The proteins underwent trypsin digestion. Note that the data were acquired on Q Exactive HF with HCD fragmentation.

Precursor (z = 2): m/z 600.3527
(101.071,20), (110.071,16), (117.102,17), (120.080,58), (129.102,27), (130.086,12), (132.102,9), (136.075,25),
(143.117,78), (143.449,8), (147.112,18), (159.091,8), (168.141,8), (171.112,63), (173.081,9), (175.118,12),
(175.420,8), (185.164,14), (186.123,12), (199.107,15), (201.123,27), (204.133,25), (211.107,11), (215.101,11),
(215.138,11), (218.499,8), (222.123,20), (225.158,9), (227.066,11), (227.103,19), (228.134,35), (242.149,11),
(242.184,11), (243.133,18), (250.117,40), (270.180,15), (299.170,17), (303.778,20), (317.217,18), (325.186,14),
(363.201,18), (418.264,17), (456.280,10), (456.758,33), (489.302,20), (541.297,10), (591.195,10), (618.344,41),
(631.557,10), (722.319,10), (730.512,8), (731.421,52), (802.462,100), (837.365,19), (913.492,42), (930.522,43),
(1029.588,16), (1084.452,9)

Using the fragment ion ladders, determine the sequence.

The precursor, m/z 600.3527 with charge state 2+, has neutral mass 1198.691 Da.

y series read C-terminus first; origin at water plus a proton (19.018):
y1 147.112: +128.094 = K
y2 204.133: +57.021 = G
y3 317.217: +113.084 = L/I
y4 418.264: +101.047 = T
y5 489.302: +71.038 = A
y6 618.344: +129.042 = E
y7 731.421: +113.077 = L/I
y8 802.462: +71.041 = A
y9 930.522: +128.060 = Q
y10 1029.588: +99.066 = V
From the final y ion to the whole peptide (MH+): 170.11 = a gap, perhaps A + V, or G + L/I

b ions: N-terminus first, starting mass one proton (1.007):
b2 171.112: +170.105 = a gap, perhaps A + V, or G + L/I
b3 270.180: +99.068 = V

These singly charged ions give only part of the sequence: {170.105}VQALEATLGK. I and L are not distinguished.

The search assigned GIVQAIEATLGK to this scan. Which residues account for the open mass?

Gap 170.105 -> GI (170.106)
Peptide mass: 1198.692 Da (calculated).

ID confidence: 99%
Labelled peaks: immonium Q 101.071; y(1)-H2O 129.102; y(1)-NH3 130.086; a(2) 143.117; y(1) 147.112; b(2) 171.112; y(2)-H2O 186.123; y(2) 204.133; int TL 215.138; int VQ 228.134; a(3) 242.184; int IE 243.133; b(3) 270.180; int VQA 299.170; y(3) 317.217; y(4) 418.264; y(9)-H2O²⁺ 456.758; y(5) 489.302; y(6) 618.344; y(7) 731.421; y(8) 802.462; y(9)-NH3 913.492; y(9) 930.522; y(10) 1029.588